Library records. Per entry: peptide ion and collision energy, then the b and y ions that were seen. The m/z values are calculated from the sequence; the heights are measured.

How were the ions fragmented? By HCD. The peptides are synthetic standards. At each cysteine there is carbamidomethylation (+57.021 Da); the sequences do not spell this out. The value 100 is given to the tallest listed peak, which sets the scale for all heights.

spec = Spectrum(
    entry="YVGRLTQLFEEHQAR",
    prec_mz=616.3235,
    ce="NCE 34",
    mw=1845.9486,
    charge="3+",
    mz=[175.119, 246.156, 256.140, 263.139, 374.215, 409.730, 458.717, 511.274, 640.316, 764.405, 769.359, 792.916, 818.452, 842.450, 916.427, 931.536, 1029.511, 1336.690],
    abundance=[100, 14, 29, 18, 38, 15, 14, 74, 64, 10, 87, 52, 74, 39, 70, 39, 15, 10],
    annotation=["y1", "y2", "y4^2", "b2", "y3", "b7^2", "y7^2", "y4", "y5", "y12^2", "y6", "y13^2", "b7", "y14^2", "y7", "b8", "y8", "b11"]
)

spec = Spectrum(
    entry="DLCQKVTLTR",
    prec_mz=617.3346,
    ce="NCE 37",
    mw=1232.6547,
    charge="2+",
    mz=[175.119, 229.118, 276.167, 359.235, 389.149, 389.251, 423.264, 490.298, 503.279, 517.208, 530.279, 559.821, 589.367, 717.462, 845.520, 1005.551],
    abundance=[33, 27, 15, 3, 23, 16, 1, 81, 41, 2, 1, 10, 100, 77, 50, 34],
    annotation=["y1", "b2", "y2", "y6^2", "b3", "y3", "y7^2", "y4", "y8^2", "b4", "b9^2", "y9^2", "y5", "y6", "y7", "y8"]
)

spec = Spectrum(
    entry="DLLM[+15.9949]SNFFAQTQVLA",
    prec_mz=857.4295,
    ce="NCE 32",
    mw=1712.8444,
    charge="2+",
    mz=[203.139, 229.118, 302.207, 342.202, 489.238, 576.270, 690.313, 837.381, 984.450, 1055.487, 1183.545],
    abundance=[68, 100, 7, 68, 40, 22, 7, 63, 28, 23, 9],
    annotation=["y2", "b2", "y3", "b3", "b4", "b5", "b6", "b7", "b8", "b9", "b10"]
)

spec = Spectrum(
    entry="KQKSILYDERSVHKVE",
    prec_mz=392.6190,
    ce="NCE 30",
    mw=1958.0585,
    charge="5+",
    mz=[148.060, 193.132, 236.648, 247.129, 256.645, 257.161, 285.500, 293.190, 326.187, 328.514, 349.732, 366.856, 369.201, 375.224, 385.256, 421.211, 427.746, 458.905, 488.777, 492.267, 512.283, 549.781, 585.372, 631.312, 687.854, 698.456],
    abundance=[28, 1, 1, 12, 13, 8, 5, 2, 3, 100, 1, 2, 40, 27, 5, 16, 18, 6, 2, 23, 15, 39, 4, 41, 9, 2],
    annotation=["y1", "b3^2", "b4^2", "y2", "y4^2", "b2", "y7^3", "b5^2", "b8^3", "y8^3", "b6^2", "y9^3", "b9^3", "y3", "b3", "y10^3", "y7^2", "y11^3", "b8^2", "y8^2", "y4", "y9^2", "b5", "y10^2", "y11^2", "b6"]
)

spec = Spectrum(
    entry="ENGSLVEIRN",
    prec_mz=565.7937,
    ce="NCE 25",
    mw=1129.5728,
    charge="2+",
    mz=[133.061, 244.093, 289.162, 301.114, 388.146, 402.246, 501.230, 531.289, 630.357, 743.441, 830.473, 887.495],
    abundance=[81, 17, 23, 5, 6, 34, 4, 97, 100, 38, 10, 35],
    annotation=["y1", "b2", "y2", "b3", "b4", "y3", "b5", "y4", "y5", "y6", "y7", "y8"]
)

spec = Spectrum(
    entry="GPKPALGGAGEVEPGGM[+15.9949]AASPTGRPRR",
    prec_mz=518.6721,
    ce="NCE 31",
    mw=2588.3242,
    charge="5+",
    mz=[155.081, 175.119, 280.503, 283.176, 311.190, 339.700, 375.219, 403.730, 405.884, 420.252, 424.891, 443.898, 451.266, 463.768, 468.251, 476.249, 499.286, 534.805, 552.286, 564.350, 582.306, 595.300, 608.322, 614.308, 621.372, 636.833, 637.987, 665.344, 676.001, 678.393, 713.870, 749.430, 761.372, 778.392, 806.452, 827.926, 935.495],
    abundance=[6, 10, 1, 6, 2, 3, 3, 2, 1, 6, 1, 4, 11, 9, 5, 100, 12, 18, 2, 10, 1, 2, 5, 6, 5, 5, 1, 12, 2, 20, 35, 8, 2, 6, 4, 2, 5],
    annotation=["b2", "y1", "y7^3", "b3", "b7^2", "b8^2", "b9^2", "b10^2", "y11^3", "y7^2", "y12^3", "y13^3", "b5", "y8^2", "b11^2", "y14^3", "y9^2", "y10^2", "y16^3", "b6", "b13^2", "y17^3", "y11^2", "y18^3", "b7", "y12^2", "y19^3", "y13^2", "y21^3", "b8", "y14^2", "b9", "b17^2", "y15^2", "b10", "y16^2", "b11"]
)

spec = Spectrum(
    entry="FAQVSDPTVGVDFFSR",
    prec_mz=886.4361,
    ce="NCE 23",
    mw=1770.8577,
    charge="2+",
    mz=[175.119, 219.113, 262.151, 347.171, 409.219, 446.240, 533.272, 556.288, 562.790, 620.304, 648.299, 671.315, 713.354, 770.383, 777.383, 812.902, 827.405, 846.399, 926.473, 945.468, 1002.489, 1027.521, 1101.557, 1124.573, 1216.584, 1239.600, 1326.632, 1363.653, 1425.701, 1553.759],
    abundance=[3, 6, 4, 52, 4, 28, 12, 6, 3, 1, 34, 13, 4, 2, 23, 3, 41, 5, 8, 13, 1, 4, 6, 100, 2, 34, 69, 1, 24, 1],
    annotation=["y1", "b2", "y2", "b3", "y3", "b4", "b5", "y4", "y10^2", "y11^2", "b6", "y5", "y13^2", "y6", "y14^2", "y15^2", "y7", "b8", "y8", "b9", "b10", "y9", "b11", "y10", "b12", "y11", "y12", "b13", "y13", "y14"]
)

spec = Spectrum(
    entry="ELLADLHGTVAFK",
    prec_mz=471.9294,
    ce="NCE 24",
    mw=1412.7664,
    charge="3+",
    mz=[147.113, 243.134, 294.181, 365.218, 380.211, 427.255, 436.753, 494.267, 529.785, 542.282, 586.327, 622.356, 642.869, 759.415, 987.526],
    abundance=[5, 6, 2, 1, 10, 7, 18, 40, 100, 1, 65, 10, 2, 5, 1],
    annotation=["y1", "b2", "y2", "y3", "y7^2", "b4", "y8^2", "y9^2", "y10^2", "b5", "y11^2", "y6", "y12^2", "y7", "y9"]
)

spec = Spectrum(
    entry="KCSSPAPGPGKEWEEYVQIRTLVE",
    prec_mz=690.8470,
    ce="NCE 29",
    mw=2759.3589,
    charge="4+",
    mz=[148.060, 247.129, 280.628, 289.133, 316.147, 393.184, 429.756, 463.197, 598.790, 617.362, 631.287, 730.446, 756.351, 767.376, 785.361, 801.058, 820.872, 824.752, 838.753, 858.504, 871.776, 902.404, 951.938, 957.573, 988.510, 1015.967, 1065.547, 1072.510],
    abundance=[100, 35, 8, 3, 2, 4, 3, 23, 4, 24, 75, 34, 13, 9, 10, 25, 46, 4, 53, 54, 22, 37, 7, 14, 6, 6, 10, 4],
    annotation=["y1", "y2", "b5^2", "b2", "b6^2", "b8^2", "y7^2", "b4", "b12^2", "y5", "b6", "y6", "b14^2", "b20^3", "b8", "b21^3", "b15^2", "y22^3", "b22^3", "y7", "b23^3", "b16^2", "b17^2", "y8", "y16^2", "b18^2", "y18^2", "b19^2"]
)

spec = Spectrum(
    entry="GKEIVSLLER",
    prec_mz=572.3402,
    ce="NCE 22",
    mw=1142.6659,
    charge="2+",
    mz=[175.119, 186.124, 304.162, 315.166, 417.246, 428.250, 479.782, 527.319, 530.330, 543.830, 614.351, 617.362, 716.430, 727.435, 829.514, 840.519, 958.557, 969.562],
    abundance=[10, 100, 10, 42, 14, 51, 2, 50, 14, 8, 8, 90, 83, 7, 52, 5, 85, 5],
    annotation=["y1", "b2", "y2", "b3", "y3", "b4", "y8^2", "b5", "y4", "y9^2", "b6", "y5", "y6", "b7", "y7", "b8", "y8", "b9"]
)